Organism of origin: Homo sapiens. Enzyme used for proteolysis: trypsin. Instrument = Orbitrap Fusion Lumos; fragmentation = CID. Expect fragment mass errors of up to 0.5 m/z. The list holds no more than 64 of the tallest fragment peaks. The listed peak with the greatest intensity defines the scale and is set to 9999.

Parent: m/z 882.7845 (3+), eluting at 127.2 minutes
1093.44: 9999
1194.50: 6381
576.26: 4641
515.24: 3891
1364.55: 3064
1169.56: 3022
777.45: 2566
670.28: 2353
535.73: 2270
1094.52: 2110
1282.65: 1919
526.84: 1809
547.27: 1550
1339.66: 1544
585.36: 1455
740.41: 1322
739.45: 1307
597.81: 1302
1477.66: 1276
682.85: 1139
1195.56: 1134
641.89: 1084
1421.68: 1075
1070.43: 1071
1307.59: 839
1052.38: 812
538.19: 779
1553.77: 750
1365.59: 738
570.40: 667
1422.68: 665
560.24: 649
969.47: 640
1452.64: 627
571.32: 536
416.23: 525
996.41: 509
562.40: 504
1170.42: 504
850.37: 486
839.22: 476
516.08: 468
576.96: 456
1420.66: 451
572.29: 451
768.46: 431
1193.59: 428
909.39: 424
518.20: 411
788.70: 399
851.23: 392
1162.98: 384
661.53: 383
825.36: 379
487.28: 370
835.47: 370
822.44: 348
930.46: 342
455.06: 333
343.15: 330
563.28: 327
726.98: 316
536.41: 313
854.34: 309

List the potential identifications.
(tmt)-GEVPQNDTVIGITPSSFDTHFR (99%)

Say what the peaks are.
560.24 (y4), 822.44 (y6), 909.39 (y7), 996.41 (y8), 1093.44 (y9), 547.27 (y9(2+)), 1194.50 (y10), 597.81 (y10(2+)), 1307.59 (y11), 1364.55 (y12), 682.85 (y12(2+)), 1477.66 (y13), 739.45 (y13(2+)), 416.23 (b2), 515.24 (b3), 740.41 (b5), 854.34 (b6), 969.47 (b7), 1070.43 (b8), 535.73 (b8(2+)), 1169.56 (b9), 585.36 (b9(2+)), 1282.65 (b10), 641.89 (b10(2+)), 1339.66 (b11), 670.28 (b11(2+)), 1452.64 (b12), 726.98 (b12(2+)), 1553.77 (b13), 777.45 (b13(2+)), 1162.98 (b20(2+)), 1052.38 (b8-H2O), 768.46 (b13-H2O(2+)), 487.28 (a3), 516.08 (b3+i), 1170.42 (b9+i), 1195.56 (y10+i), 1365.59 (y12+i)